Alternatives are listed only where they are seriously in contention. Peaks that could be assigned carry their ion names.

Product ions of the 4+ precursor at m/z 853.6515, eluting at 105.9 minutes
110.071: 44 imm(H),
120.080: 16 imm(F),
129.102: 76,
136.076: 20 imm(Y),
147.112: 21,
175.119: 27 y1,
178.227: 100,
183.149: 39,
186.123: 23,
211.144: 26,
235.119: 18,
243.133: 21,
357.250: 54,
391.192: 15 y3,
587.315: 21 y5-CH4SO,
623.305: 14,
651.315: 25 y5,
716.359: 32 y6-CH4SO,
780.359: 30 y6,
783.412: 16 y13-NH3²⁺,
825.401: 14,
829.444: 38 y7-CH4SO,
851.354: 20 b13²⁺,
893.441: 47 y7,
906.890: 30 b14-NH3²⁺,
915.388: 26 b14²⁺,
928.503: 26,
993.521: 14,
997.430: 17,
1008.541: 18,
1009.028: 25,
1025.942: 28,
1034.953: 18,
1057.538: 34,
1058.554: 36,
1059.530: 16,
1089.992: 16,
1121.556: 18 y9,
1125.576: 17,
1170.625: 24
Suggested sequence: EDTEEHHLRDYFEQYGKIEVIEIM[Oxidation]TDR (confidence 90%)
Explained intensity: 38% | Cleavages seen: 8 of 26 | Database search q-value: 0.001

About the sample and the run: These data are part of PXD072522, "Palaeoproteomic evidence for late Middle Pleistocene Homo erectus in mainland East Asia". Sample conditions: method: data-dependent acquisition. Enzymatic digestion was performed using trypsin. The data were collected using HCD fragmentation.